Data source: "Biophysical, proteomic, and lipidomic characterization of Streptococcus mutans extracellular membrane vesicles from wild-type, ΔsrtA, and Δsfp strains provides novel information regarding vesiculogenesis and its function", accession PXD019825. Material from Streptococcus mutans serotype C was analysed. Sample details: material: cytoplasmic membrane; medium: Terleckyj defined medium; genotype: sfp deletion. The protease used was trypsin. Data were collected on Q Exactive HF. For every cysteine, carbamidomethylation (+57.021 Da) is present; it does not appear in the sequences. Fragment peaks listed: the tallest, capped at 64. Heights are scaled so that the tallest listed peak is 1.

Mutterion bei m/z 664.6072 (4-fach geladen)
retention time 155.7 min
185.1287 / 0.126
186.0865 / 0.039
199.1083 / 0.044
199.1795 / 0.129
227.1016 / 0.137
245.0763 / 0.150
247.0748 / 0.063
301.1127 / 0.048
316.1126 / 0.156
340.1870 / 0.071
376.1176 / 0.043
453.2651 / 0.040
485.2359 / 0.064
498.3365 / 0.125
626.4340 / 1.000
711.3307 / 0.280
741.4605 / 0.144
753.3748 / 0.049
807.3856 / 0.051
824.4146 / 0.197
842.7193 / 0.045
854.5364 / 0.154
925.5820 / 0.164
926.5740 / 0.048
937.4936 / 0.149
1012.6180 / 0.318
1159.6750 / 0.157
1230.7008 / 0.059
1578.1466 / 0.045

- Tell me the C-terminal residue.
  Lysine [K].

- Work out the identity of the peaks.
  626.4340,y(5)
741.4605,y(6) +D
854.5364,y(7) +L
925.5820,y(8) +A
1012.6180,y(9) +S
1159.6750,y(10) +F
185.1287,b(2) +AL
485.2359,b(5) +AND
711.3307,b(7) +PE
824.4146,b(8) +I
937.4936,b(9) +L
807.3856,b(8)-NH3
186.0865,int AN
199.1083,int PE-CO
227.1016,int PE
245.0763,int DE
247.0748,int MD
301.1127,int AND
316.1126,int DEA
340.1870,int PEI
376.1176,int MDE

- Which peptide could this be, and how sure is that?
    ALANDPEILLMDEAFSALDPLIRK: 99%

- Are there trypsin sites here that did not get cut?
  It contains 1, located after R23.

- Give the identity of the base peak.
  m/z 626.4340, ion y(5), the last 5 residues (PLIRK), charge 1+.

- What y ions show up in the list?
  y5, y6, y7, y8, y9 and y10.